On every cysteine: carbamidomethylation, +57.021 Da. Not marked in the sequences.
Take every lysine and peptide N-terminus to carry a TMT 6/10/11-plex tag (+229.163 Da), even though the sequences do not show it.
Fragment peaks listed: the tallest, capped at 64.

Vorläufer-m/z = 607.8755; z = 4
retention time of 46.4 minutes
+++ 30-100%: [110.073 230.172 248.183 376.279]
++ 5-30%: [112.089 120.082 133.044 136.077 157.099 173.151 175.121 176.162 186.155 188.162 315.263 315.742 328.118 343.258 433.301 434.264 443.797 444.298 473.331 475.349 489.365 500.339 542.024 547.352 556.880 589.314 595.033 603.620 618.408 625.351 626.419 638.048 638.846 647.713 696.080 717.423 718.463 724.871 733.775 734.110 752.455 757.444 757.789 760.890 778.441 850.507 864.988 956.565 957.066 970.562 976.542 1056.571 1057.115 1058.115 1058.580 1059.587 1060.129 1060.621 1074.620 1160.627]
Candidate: LKGELLRPSPTCEIK - 0.99
Mods: only the fixed ones | Monoisotopic mass: 2427.4492 Da | Mass error: +9.8 ppm | Protein: Titin (Ttn, A2ASS6) | Residues: 13220-13234
Peaks accounted for:
230.172,whole tag
376.279,y1
489.365,y2
500.339,b5²⁺
626.419,b7-NH3²⁺
970.562,b13²⁺
444.298,b4²⁺ M+1
443.797,b4²⁺
718.463,b9-NH3²⁺
864.988,y13²⁺
1160.627,y8
556.880,b6²⁺
133.044,imm C(cam)
778.441,y4
343.258,b1
976.542,y6
696.080,y14³⁺
112.089,imm R-NH3
603.620,prec-NH3⁴⁺
315.263,a1
618.408,y3

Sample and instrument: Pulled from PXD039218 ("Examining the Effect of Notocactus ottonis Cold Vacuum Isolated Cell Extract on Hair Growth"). Recorded for this sample: organism: Mus musculus; material: skin; treatment: vehicle (propylene glycol, ethanol, water); time: 1 week; fraction: 4. The protease here was trypsin. Fragmentation was carried out by HCD, with Q Exactive as the instrument.